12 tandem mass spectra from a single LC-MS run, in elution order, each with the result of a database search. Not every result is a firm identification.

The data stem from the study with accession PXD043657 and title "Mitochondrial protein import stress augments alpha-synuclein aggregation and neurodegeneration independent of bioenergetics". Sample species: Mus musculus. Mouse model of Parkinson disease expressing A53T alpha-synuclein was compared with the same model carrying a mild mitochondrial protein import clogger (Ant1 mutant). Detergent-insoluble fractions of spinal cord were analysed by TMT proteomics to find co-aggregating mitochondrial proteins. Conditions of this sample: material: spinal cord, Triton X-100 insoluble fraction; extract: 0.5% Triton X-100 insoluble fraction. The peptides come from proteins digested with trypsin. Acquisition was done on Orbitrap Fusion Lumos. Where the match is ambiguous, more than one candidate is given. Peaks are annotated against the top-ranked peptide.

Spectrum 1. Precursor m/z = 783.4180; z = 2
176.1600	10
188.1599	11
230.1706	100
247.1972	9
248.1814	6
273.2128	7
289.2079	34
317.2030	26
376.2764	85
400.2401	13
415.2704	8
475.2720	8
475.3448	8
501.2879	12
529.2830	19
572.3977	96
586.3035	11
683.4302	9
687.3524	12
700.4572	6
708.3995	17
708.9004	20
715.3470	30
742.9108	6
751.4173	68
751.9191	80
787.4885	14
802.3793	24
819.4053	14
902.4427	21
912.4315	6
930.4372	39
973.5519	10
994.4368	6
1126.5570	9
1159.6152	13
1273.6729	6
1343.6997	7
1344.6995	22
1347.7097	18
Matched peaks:
376.2764: y1 +K[TMT6plex]
475.3448: y2 +V
572.3977: y3 +P
700.4572: y4 +Q
787.4885: y5 +S
973.5519: y7 +GE
317.2030: b1 +[TMT6plex]-S
994.4368: b7
683.4302: y4-NH3
400.2401: b2-CH4SO
529.2830: b3-CH4SO
586.3035: b4-CH4SO
715.3470: b5-CH4SO
802.3793: b6-CH4SO
930.4372: b7-CH4SO
1126.5570: b9-CH4SO
289.2079: a1
751.4173: precursor-CH4SO²⁺
230.1706: tag ion
751.9191: precursor-CH4SO²⁺ M+1
Suggested sequence: [TMT6plex]-SM[Oxidation]EGESQPVK[TMT6plex] 0.99
Modifications: a TMT 6/10/11-plex tag on the N-terminus, oxidation on M2 and a TMT 6/10/11-plex tag on K10 | Error: +2.7 ppm | Share of listed intensity explained: 75% | Backbone bonds with an ion: 7 of 9

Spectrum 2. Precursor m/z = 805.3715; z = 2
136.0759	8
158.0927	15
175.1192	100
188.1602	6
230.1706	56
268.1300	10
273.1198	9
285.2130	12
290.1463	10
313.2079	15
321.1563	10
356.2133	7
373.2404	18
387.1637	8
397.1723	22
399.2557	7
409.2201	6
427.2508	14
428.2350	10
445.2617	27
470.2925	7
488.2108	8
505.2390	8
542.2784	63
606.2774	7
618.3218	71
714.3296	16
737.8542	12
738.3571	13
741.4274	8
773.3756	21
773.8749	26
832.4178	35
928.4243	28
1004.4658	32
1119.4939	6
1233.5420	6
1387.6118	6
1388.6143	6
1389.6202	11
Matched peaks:
175.1192: y1 +R
290.1463: y2 +D
505.2390: y4 +TN
618.3218: y5 +L
832.4178: y7 +VD
1004.4658: y9 +GD
1119.4939: y10 +N[Deamidated]
1233.5420: y11 +N
606.2774: b3 +[TMT6plex]-M[Oxidation]NN[Deamidated]
158.0927: y1-NH3
273.1198: y2-NH3
387.1637: y3-NH3
488.2108: y4-NH3
427.2508: b2-CH4SO
542.2784: b3-CH4SO
714.3296: b5-CH4SO
928.4243: b7-CH4SO
773.3756: precursor-CH4SO²⁺
230.1706: tag ion
773.8749: precursor-CH4SO²⁺ M+1
Suggested sequence: [TMT6plex]-M[Oxidation]NN[Deamidated]GDVDLTNDR 0.99
Modifications: a TMT 6/10/11-plex tag on the N-terminus, oxidation on M1 and deamidation on N3 | Error: +2.0 ppm | Share of listed intensity explained: 71% | Backbone bonds with an ion: 8 of 11 | Protein's organism: Mus musculus

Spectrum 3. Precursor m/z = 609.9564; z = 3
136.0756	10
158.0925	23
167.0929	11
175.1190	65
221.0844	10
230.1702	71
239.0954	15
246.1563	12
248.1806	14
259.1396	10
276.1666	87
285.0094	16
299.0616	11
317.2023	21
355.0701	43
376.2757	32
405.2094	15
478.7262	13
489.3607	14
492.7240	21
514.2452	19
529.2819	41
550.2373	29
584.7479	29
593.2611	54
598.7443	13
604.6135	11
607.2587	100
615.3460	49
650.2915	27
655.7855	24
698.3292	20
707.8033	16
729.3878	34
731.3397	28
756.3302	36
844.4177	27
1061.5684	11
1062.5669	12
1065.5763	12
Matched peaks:
175.1190: y1 +R
276.1666: y2 +T
405.2094: y3 +E
615.3460: y5 +PL
729.3878: y6 +N
844.4177: y7 +D
650.2915: y10²⁺ +C[Carbamidomethyl]TH[Carbamidomethyl]
707.8033: y11²⁺ +D
756.3302: y12²⁺ +P
317.2023: b1 +[TMT6plex]-S
529.2819: b3 +PD
492.7240: b6²⁺ +C[Carbamidomethyl]TH[Carbamidomethyl]
550.2373: b7²⁺ +D
607.2587: b8²⁺ +N
655.7855: b9²⁺ +P
158.0925: y1-NH3
259.1396: y2-NH3
598.7443: b8-NH3²⁺
230.1702: tag ion
Suggested sequence: [TMT6plex]-SPDC[Carbamidomethyl]TH[Carbamidomethyl]DNPLETR 0.75

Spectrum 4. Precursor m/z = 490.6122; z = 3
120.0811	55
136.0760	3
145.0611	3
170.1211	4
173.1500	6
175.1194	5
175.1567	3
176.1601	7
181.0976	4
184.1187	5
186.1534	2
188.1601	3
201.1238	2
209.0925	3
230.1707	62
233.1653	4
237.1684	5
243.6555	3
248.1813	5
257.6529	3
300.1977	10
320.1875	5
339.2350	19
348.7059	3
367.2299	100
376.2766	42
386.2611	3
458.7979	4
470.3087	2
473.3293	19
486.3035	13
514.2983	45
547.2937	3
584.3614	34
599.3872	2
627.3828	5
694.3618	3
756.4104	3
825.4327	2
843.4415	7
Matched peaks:
376.2766: y1 +K[TMT6plex]
473.3293: y2 +P
237.1684: y2²⁺
843.4415: y6
367.2299: b1 +[TMT6plex]-H
184.1187: b1²⁺
514.2983: b2 +F
257.6529: b2²⁺
627.3828: b3 +I
348.7059: b4²⁺ +S[Dehydrated]
584.3614: y3-H2O
756.4104: y5-H2O
825.4327: y6-H2O
339.2350: a1
486.3035: a2
599.3872: a3
120.0811: imm F
230.1707: tag ion
Suggested sequence: [TMT6plex]-HFIS[Dehydrated]GDEPK[TMT6plex] 0.35; or [TMT6plex]-HFISGDE[Dehydrated]PK[TMT6plex] 0.35; or [TMT6plex]-HFISGD[Dehydrated]EPK[TMT6plex] 0.15
The site of the modification is ambiguous.
Protein's organism: Mus musculus

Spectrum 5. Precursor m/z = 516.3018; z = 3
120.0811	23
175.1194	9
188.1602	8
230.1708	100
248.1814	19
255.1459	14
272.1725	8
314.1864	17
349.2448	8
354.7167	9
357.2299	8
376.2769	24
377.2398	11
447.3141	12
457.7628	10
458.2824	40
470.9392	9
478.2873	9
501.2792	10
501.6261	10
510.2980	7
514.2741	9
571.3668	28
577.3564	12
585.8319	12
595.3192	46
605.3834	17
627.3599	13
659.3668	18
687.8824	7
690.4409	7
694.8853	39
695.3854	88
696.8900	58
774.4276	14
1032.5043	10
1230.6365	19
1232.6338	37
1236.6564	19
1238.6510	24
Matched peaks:
376.2769: y1 +K[TMT6plex]
447.3141: y2 +A
605.3834: y4 +SA
585.8319: y9²⁺
377.2398: b1 +[TMT6plex]-F
478.2873: b2 +T
577.3564: b3 +V
690.4409: b4 +L
349.2448: a1
510.2980: precursor-H2O³⁺
120.0811: imm F
230.1708: tag ion
Suggested sequence: [TMT6plex]-FTVLTESAAK[TMT6plex] with a sodium ion in place of a proton (+21.982 Da); the site is not settled 0.90
Protein's organism: Mus musculus

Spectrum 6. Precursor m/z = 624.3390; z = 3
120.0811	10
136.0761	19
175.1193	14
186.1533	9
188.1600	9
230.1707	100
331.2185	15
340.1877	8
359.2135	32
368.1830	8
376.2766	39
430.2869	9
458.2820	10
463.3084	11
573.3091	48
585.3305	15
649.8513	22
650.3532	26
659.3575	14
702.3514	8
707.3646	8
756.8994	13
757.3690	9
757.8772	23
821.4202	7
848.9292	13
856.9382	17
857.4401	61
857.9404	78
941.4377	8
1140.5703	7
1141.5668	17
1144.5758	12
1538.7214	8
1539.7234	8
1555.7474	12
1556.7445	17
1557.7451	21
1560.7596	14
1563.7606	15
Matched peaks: none made
Suggested sequence: no peptide assigned

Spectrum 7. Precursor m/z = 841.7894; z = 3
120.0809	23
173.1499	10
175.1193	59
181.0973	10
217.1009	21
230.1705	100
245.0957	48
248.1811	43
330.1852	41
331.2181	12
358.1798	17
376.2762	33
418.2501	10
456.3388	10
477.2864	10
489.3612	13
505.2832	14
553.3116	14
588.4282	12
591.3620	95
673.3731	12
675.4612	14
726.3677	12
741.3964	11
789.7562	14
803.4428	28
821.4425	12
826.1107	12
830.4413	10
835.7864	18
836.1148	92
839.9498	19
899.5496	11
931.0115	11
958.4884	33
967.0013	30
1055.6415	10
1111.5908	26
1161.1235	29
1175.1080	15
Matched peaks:
175.1193: y1 +R
591.3620: y5
331.2181: b1 +[TMT6plex]-T
418.2501: b2 +S
505.2832: b3 +S
673.3731: b5 +PA
967.0013: b18²⁺
958.4884: b18-NH3²⁺
477.2864: a3
835.7864: precursor-H2O³⁺
836.1148: precursor-NH3³⁺
120.0809: imm F
230.1705: tag ion
Suggested sequence: [TMT6plex]-TSSPAQGVGASVSALRPDLGFVR and a sodium ion in place of a proton (+21.982 Da), position not fixed by the fragments 0.40

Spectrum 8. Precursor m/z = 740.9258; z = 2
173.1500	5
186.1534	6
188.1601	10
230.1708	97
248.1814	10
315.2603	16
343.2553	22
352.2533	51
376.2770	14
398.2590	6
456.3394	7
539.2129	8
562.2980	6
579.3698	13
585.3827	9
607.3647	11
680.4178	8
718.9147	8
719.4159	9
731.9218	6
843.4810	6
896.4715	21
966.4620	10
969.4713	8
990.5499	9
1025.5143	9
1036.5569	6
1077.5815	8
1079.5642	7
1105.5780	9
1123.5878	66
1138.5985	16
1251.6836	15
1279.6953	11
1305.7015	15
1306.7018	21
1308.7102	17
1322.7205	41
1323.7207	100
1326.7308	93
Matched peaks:
376.2770: y1 +K[TMT6plex]
1025.5143: y6
1138.5985: y7 +I
343.2553: b1 +[TMT6plex]-L
456.3394: b2 +I
607.3647: b3 +E[Cation:Na]
1105.5780: b7
315.2603: a1
579.3698: a3
1077.5815: a7
731.9218: precursor-H2O²⁺
230.1708: tag ion
Suggested sequence: [TMT6plex]-LIETYFSK[TMT6plex], carrying a sodium ion in place of a proton (+21.982 Da) at an undetermined site 0.50

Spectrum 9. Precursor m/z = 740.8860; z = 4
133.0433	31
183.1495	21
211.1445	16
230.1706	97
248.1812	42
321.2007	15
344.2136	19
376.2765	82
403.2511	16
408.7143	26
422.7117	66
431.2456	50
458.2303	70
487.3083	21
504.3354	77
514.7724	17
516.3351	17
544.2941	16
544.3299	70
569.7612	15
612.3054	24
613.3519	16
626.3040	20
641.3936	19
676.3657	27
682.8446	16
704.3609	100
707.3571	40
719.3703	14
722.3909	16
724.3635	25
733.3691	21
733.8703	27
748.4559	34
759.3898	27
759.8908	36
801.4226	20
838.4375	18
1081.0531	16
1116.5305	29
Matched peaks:
376.2765: y1 +K[TMT6plex]
504.3354: y2 +Q
641.3936: y3 +H
321.2007: y3²⁺
759.3898: y10²⁺
344.2136: b1 +[TMT6plex]-N
431.2456: b2 +S
544.3299: b3 +L
704.3609: b4 +C[Carbamidomethyl]
1116.5305: b9
487.3083: y2-NH3
403.2511: a2
516.3351: a3
676.3657: a4
183.1495: int PL-CO
211.1445: int PL
133.0433: imm C(cam)
230.1706: tag ion
759.8908: y10²⁺ M+1
Suggested sequence: [TMT6plex]-NSLC[Carbamidomethyl]PSGGNILTPLLQQDC[Carbamidomethyl]HQK[TMT6plex] with a sodium ion in place of a proton (+21.982 Da) (unlocalised) 0.40

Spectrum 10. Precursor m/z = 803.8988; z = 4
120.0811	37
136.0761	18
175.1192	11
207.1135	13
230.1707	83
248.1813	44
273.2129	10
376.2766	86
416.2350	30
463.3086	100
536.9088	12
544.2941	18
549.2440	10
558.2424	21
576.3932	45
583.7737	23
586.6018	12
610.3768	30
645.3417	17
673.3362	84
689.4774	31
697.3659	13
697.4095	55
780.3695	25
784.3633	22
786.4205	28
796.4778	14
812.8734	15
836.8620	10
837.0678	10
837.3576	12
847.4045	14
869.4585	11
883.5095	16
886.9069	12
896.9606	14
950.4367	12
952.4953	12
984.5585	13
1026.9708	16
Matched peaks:
376.2766: y1 +K[TMT6plex]
463.3086: y2 +S
610.3768: y3 +F
697.4095: y4 +S
796.4778: y5 +V
883.5095: y6 +S
984.5585: y7 +T
416.2350: b2 +[TMT6plex]-AD
544.2941: b3 +Q
673.3362: b4 +E
786.4205: b5 +L
836.8620: b12²⁺
869.4585: b6-CH4SO
273.2129: a1
645.3417: a4
120.0811: imm F
136.0761: imm Y
230.1707: tag ion
837.3576: b12²⁺ M+1
Suggested sequence: [TMT6plex]-ADQELM[Oxidation]TYSHDNIIC[Carbamidomethyl]GITSVSFSK[TMT6plex] with a sodium ion in place of a proton (+21.982 Da) (unlocalised) 0.90
Protein's organism: Mus musculus

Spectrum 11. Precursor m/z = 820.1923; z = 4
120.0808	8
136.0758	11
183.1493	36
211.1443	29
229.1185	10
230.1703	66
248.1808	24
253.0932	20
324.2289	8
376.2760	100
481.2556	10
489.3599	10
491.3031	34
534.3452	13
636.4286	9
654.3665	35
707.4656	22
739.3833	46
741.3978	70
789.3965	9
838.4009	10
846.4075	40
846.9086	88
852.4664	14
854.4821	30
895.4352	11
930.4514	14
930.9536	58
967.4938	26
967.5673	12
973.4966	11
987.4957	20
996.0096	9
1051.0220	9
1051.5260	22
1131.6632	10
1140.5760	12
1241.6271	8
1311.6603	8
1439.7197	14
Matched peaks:
376.2760: y1 +K[TMT6plex]
491.3031: y2 +D
654.3665: y3 +Y
741.3978: y4 +S
854.4821: y5 +I
967.5673: y6 +L
739.3833: b5
852.4664: b6 +I
967.4938: b7 +D
1311.6603: b11
1439.7197: b12 +Q
846.4075: b14²⁺ +HD
930.4514: b16²⁺ +PA
1051.0220: b18²⁺ +LQ
183.1493: int PL-CO
211.1443: int PL
229.1185: int DI
253.0932: int HD
324.2289: int PLL
136.0758: imm Y
230.1703: tag ion
1051.5260: b18²⁺ M+1
Suggested sequence: [TMT6plex]-Q[Ammonia-loss]SPVDIDTATAQHDPALQPLLISYDK[TMT6plex] 0.70

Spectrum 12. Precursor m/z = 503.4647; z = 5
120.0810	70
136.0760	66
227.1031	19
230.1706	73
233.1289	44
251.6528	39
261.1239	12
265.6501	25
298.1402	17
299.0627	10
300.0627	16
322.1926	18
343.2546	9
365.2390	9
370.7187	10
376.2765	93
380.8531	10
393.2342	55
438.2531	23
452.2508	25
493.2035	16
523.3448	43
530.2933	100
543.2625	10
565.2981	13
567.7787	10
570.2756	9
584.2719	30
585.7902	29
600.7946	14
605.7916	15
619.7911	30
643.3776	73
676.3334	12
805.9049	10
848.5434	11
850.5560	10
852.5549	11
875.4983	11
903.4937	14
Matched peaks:
376.2765: y1 +K[TMT6plex]
523.3448: y2 +F
600.7946: y7²⁺
805.9049: y11²⁺
393.2342: b1 +[TMT6plex]-Y
530.2933: b2 +H
265.6501: b2²⁺
643.3776: b3 +L
322.1926: b3²⁺
370.7187: b4²⁺ +P
903.4937: b5 +Y
452.2508: b5²⁺
565.2981: b7²⁺ +PE
365.2390: a1
875.4983: a5
227.1031: int PE
233.1289: int PY-CO
261.1239: int PY
298.1402: int PEA
120.0810: imm F
136.0760: imm Y
230.1706: tag ion
Suggested sequence: [TMT6plex]-YHLPYPEAIFEISYFK[TMT6plex] with a calcium ion in place of two protons (+37.947 Da) (unlocalised) 0.90
Protein's organism: Mus musculus